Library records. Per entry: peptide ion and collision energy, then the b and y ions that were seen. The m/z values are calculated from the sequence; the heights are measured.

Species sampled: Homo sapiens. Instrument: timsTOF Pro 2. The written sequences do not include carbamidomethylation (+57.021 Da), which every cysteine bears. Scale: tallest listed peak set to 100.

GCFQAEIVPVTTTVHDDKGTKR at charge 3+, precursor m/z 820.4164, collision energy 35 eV
- 218.059 | 66.5 = b2
- 365.128 | 38.9 = b3
- 404.262 | 29.3 = y3
- 461.283 | 8.4 = y4
- 493.186 | 100.0 = b4
- 564.224 | 15.0 = b5
- 589.378 | 49.1 = y5
- 693.266 | 25.8 = b6
- 704.405 | 35.3 = y6
- 777.915 | 67.1 = y14^2
- 806.350 | 39.5 = b7
- 819.432 | 31.1 = y7
- 827.450 | 49.7 = y15^2
- 878.422 | 12.0 = b16^2
- 883.992 | 78.5 = y16^2
- 905.419 | 35.3 = b8
- 948.513 | 82.0 = y17^2
- 956.491 | 44.3 = y8
- 984.031 | 70.1 = y18^2
- 1048.061 | 38.3 = y19^2
- 1121.595 | 53.3 = y20^2

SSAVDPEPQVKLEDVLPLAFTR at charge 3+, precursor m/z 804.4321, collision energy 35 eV
- 246.108 | 20.2 = b3
- 345.177 | 17.7 = b4
- 352.708 | 13.7 = y6^2
- 409.250 | 27.0 = y7^2
- 423.235 | 20.7 = y3
- 460.204 | 66.3 = b5
- 494.272 | 36.7 = y4
- 557.257 | 19.3 = b6
- 569.791 | 18.4 = b11^2
- 607.356 | 14.0 = y5
- 626.333 | 19.8 = b12^2
- 686.299 | 27.9 = b7
- 690.854 | 23.7 = b13^2
- 701.409 | 38.1 = y12^2
- 704.409 | 100.0 = y6
- 748.367 | 22.1 = b14^2
- 797.902 | 25.6 = b15^2
- 817.493 | 26.3 = y7
- 854.444 | 37.7 = b16^2
- 863.499 | 23.3 = y15^2
- 911.411 | 12.6 = b9
- 916.561 | 27.9 = y8
- 928.020 | 16.3 = y16^2
- 976.546 | 49.3 = y17^2
- 1010.479 | 13.3 = b10
- 1031.588 | 2.1 = y9
- 1034.060 | 47.0 = y18^2
- 1083.594 | 11.6 = y19^2
- 1119.089 | 8.6 = b21^2
- 1119.112 | 11.2 = y20^2
- 1138.574 | 5.8 = b11
- 1160.631 | 12.6 = y10
- 1251.658 | 12.3 = b12
- 1273.715 | 10.9 = y11
- 1500.878 | 12.3 = y13
- 1594.796 | 2.6 = b15

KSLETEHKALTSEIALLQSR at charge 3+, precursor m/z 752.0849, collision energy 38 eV
- 262.151 | 50.3 = y2
- 390.210 | 40.1 = y3
- 413.209 | 74.9 = b7^2
- 477.256 | 65.3 = b8^2
- 503.294 | 64.6 = y4
- 512.775 | 77.8 = b9^2
- 569.317 | 55.7 = b10^2
- 616.378 | 32.9 = y5
- 619.841 | 69.5 = b11^2
- 663.357 | 47.9 = b12^2
- 687.415 | 100.0 = y6
- 688.351 | 50.3 = b6
- 715.422 | 44.9 = y13^2
- 727.878 | 77.8 = b13^2
- 783.952 | 76.7 = y14^2
- 784.420 | 22.2 = b14^2
- 800.499 | 23.4 = y7
- 819.938 | 12.6 = b15^2
- 825.410 | 32.3 = b7
- 848.473 | 42.5 = y15^2
- 876.481 | 31.7 = b16^2
- 929.541 | 55.1 = y8
- 933.023 | 37.7 = b17^2
- 953.505 | 37.1 = b8
- 963.518 | 68.8 = y17^2
- 1016.573 | 26.3 = y9
- 1020.060 | 31.1 = y18^2
- 1024.542 | 13.8 = b9
- 1063.576 | 50.3 = y19^2
- 1117.621 | 59.9 = y10
- 1137.626 | 6.6 = b10
- 1230.705 | 74.9 = y11
- 1238.674 | 35.3 = b11
- 1301.742 | 38.3 = y12

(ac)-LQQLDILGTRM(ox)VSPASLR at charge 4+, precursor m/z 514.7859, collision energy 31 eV
- 365.216 | 88.5 = y7^2
- 516.785 | 100.0 = y9^2
- 567.308 | 74.3 = y10^2
- 652.361 | 79.6 = y12^2
- 664.356 | 82.3 = b11^2
- 766.417 | 62.0 = y14^2
- 1032.562 | 37.2 = y9

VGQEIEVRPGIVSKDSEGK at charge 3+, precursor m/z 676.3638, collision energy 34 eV
- 285.156 | 100.0 = b3
- 414.198 | 65.6 = b4
- 420.209 | 28.6 = y4
- 456.251 | 37.0 = b8^2
- 504.777 | 56.2 = b9^2
- 527.282 | 40.6 = b5
- 533.288 | 41.1 = b10^2
- 535.236 | 40.1 = y5
- 558.798 | 39.6 = y11^2
- 589.830 | 39.1 = b11^2
- 636.849 | 46.4 = y12^2
- 686.383 | 50.5 = y13^2
- 750.363 | 28.1 = y7
- 750.904 | 97.9 = y14^2
- 755.393 | 19.8 = b7
- 807.446 | 67.2 = y15^2
- 849.431 | 30.2 = y8
- 871.968 | 84.4 = y16^2
- 912.479 | 27.1 = b17^2
- 935.997 | 55.2 = y17^2
- 964.508 | 47.4 = y18^2
- 1065.569 | 4.7 = b10
- 1116.589 | 35.9 = y11
- 1272.691 | 35.9 = y12

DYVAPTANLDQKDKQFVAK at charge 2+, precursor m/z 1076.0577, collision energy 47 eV
- 279.098 | 94.4 = b2
- 449.203 | 52.2 = b4
- 720.440 | 64.5 = y6
- 835.467 | 100.0 = y7
- 945.468 | 40.0 = b9
- 1060.495 | 73.3 = b10
- 1091.621 | 61.1 = y9
- 1504.812 | 64.5 = y13

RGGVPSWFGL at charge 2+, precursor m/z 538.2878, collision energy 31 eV
- 336.192 | 18.9 = y3
- 370.220 | 100.0 = b4
- 467.272 | 42.2 = b5
- 554.305 | 90.6 = b6
- 706.356 | 37.8 = y6
- 740.384 | 81.1 = b7
- 805.424 | 10.6 = y7
- 862.446 | 31.7 = y8
- 887.452 | 55.6 = b8
- 944.474 | 73.9 = b9

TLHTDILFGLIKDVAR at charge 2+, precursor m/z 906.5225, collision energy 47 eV
- 352.198 | 56.2 = b3
- 453.246 | 100.0 = b4
- 460.251 | 78.7 = y4
- 568.273 | 78.7 = b5
- 681.357 | 56.2 = b6
- 794.441 | 28.1 = b7
- 871.536 | 64.1 = y8
- 941.509 | 78.7 = b8
- 998.531 | 39.3 = b9
- 1018.604 | 77.5 = y9
- 1131.688 | 13.5 = y10
- 1244.772 | 24.7 = y11
- 1352.794 | 29.2 = b12
- 1460.847 | 96.6 = y13

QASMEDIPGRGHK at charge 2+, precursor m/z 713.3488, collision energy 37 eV
- 284.172 | 39.3 = y2
- 287.135 | 30.1 = b3
- 341.193 | 44.1 = y3
- 418.175 | 34.9 = b4
- 547.218 | 19.2 = b5
- 554.316 | 28.0 = y5
- 651.369 | 85.2 = y6
- 662.245 | 25.8 = b6
- 764.453 | 100.0 = y7
- 775.329 | 22.3 = b7
- 879.480 | 25.8 = y8
- 1008.522 | 31.4 = y9
- 1139.563 | 23.6 = y10
- 1226.595 | 27.1 = y11
- 1297.632 | 38.0 = y12